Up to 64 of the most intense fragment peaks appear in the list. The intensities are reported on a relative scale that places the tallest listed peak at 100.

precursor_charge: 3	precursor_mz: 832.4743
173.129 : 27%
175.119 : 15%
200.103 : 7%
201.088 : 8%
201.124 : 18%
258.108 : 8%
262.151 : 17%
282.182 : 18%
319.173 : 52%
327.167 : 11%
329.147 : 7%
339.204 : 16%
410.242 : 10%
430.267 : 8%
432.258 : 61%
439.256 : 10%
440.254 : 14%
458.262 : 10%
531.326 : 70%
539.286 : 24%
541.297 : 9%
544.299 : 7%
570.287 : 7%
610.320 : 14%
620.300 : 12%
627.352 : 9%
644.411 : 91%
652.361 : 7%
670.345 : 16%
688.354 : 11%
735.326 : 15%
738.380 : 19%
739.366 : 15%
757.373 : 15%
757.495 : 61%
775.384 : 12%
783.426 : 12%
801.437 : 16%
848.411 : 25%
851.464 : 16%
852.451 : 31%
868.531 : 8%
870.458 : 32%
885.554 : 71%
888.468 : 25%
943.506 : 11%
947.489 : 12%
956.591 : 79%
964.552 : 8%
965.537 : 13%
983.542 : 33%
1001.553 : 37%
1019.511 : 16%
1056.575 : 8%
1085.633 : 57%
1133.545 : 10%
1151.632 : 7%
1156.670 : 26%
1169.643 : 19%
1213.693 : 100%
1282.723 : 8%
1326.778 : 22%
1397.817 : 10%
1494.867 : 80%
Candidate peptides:
1. SLSGLTDTLLPALGAEAQLLVLGSR (confidence 99%)
Modified residues: none | Chemical formula: C110H191N29O36 | Backbone bonds with an ion: 19 of 24 | Source protein: Universal stress protein (SRIMR7_28480, A0ABY3Z7H1) | Taxon: Streptomyces rimosus | Measured neutral mass: 2494.401 Da
Peak annotations:
173.129 : 27% "a2"
175.119 : 15% "y1"
200.103 : 7% "internal AQ"
201.088 : 8% "internal AE"
201.124 : 18% "b2"
258.108 : 8% "internal GAE"
262.151 : 17% "y2"
282.182 : 18% "internal LPA"
319.173 : 52% "y3"
327.167 : 11% "b4-H2O"
329.147 : 7% "internal EAQ"
339.204 : 16% "internal PALG"
410.242 : 10% "internal PALGA"
430.267 : 8% "a5"
432.258 : 61% "y4"
439.256 : 10% "?"
440.254 : 14% "b5-H2O"
458.262 : 10% "b5"
531.326 : 70% "y5"
539.286 : 24% "internal PALGAE"
541.297 : 9% "b6-H2O"
544.299 : 7% "?"
570.287 : 7% "?"
610.320 : 14% "?"
620.300 : 12% "?"
627.352 : 9% "?"
644.411 : 91% "y6"
652.361 : 7% "?"
670.345 : 16% "?"
688.354 : 11% "?"
735.326 : 15% "?"
738.380 : 19% "?"
739.366 : 15% "?"
757.373 : 15% "b8-H2O"
757.495 : 61% "y7"
775.384 : 12% "b8"
783.426 : 12% "?"
801.437 : 16% "?"
848.411 : 25% "?"
851.464 : 16% "?"
852.451 : 31% "?"
868.531 : 8% "y8-NH3"
870.458 : 32% "b9-H2O"
885.554 : 71% "y8"
888.468 : 25% "b9"
943.506 : 11% "?"
947.489 : 12% "?"
956.591 : 79% "y9"
964.552 : 8% "?"
965.537 : 13% "?"
983.542 : 33% "b10-H2O"
1001.553 : 37% "b10"
1019.511 : 16% "?"
1056.575 : 8% "?"
1085.633 : 57% "y10"
1133.545 : 10% "?"
1151.632 : 7% "b12-H2O"
1156.670 : 26% "y11"
1169.643 : 19% "b12"
1213.693 : 100% "y12"
1282.723 : 8% "b13"
1326.778 : 22% "y13"
1397.817 : 10% "y14"
1494.867 : 80% "y15"

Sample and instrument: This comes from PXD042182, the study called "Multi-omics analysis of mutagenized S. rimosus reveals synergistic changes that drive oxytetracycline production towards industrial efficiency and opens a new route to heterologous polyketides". The biological material was derived from Streptomyces rimosus subsp. rimosus. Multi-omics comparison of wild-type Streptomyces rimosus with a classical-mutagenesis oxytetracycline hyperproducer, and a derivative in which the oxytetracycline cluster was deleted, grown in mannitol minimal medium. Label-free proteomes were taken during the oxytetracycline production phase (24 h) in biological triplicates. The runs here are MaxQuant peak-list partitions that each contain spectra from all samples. Experimental condition: material: cells. The digestion used trypsin. Data were collected on Q Exactive HF. Note that fragments of known charge are reported as if singly charged.